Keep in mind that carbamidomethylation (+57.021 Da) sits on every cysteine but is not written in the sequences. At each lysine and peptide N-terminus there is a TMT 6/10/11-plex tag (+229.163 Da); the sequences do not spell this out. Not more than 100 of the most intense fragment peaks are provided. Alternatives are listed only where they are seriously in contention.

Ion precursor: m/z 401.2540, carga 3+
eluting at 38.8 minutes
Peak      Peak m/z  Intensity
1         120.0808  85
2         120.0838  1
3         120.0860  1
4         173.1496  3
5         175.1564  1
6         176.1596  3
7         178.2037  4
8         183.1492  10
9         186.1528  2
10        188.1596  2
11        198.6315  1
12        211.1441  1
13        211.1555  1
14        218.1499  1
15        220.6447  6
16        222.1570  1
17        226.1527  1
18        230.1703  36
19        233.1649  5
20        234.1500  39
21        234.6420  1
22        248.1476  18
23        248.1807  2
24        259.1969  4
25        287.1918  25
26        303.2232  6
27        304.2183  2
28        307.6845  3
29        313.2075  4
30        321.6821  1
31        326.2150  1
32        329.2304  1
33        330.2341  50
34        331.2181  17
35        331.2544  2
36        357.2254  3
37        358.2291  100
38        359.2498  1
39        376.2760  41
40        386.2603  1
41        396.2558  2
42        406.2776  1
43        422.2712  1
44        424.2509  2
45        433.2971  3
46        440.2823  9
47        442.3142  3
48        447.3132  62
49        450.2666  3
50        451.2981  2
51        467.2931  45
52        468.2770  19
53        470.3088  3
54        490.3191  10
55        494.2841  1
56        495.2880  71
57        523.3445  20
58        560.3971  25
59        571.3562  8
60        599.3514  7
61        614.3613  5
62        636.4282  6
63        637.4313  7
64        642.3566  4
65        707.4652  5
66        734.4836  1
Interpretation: GAHFLAK [confident]
Mods: only the fixed ones; Formula: C51[13C]8H94N12[15N]2O12; Theoretical neutral mass: 1200.7385 Da; Bonds covered: 6 of 6; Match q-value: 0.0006; From protein: Dihydrofolate reductase (Dhfr, P00375); Position in protein: 86-92; Protein's organism: Mus musculus
Ions assigned: 120.0808 imm(F); 230.1703 intact tag; 248.1476 b3++; 259.1969 a1; 287.1918 b1; 321.6821 b4++; 330.2341 a2; 358.2291 b2; 359.2498 y1-NH3; 376.2760 y1; 447.3132 y2; 467.2931 a3; 495.2880 b3; 560.3971 y3; 614.3613 a4; 642.3566 b4; 707.4652 y4

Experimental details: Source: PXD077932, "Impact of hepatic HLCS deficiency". Sampled organism(s): Mus musculus. Digested with trypsin. The peptide ions were fragmented by HCD; the mass spectrometer was Orbitrap Fusion Lumos.